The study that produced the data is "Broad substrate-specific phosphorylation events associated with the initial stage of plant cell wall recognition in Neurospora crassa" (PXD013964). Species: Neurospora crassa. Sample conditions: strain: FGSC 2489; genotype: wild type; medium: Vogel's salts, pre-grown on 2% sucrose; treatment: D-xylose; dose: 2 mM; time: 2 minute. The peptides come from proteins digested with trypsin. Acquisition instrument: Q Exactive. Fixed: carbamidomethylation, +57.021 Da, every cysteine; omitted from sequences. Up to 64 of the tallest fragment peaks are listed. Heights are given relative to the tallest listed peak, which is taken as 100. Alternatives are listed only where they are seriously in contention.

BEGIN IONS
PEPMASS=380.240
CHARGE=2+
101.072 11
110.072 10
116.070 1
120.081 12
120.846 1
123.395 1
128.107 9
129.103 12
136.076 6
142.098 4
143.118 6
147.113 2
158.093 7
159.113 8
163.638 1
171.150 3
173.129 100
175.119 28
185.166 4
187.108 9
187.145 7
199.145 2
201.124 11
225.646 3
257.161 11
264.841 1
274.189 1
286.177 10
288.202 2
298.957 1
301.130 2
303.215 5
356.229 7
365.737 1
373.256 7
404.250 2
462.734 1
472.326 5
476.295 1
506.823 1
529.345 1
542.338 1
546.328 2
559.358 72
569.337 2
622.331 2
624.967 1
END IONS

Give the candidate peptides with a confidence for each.
TVSVVVR
Posterior probability: 0.98

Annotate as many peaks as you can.
y1 (175.119); y2 (274.189); y3 (373.256); y4 (472.326); y5 (559.358); b2 (201.124); y1-NH3 (158.093); y2-NH3 (257.161); y3-NH3 (356.229); y5-NH3 (542.338); a2 (173.129); internal VS-CO (159.113); internal VV-CO (171.150); internal VS (187.108); internal VV (199.145); internal VSV (286.177)

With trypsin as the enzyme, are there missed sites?
No site was missed.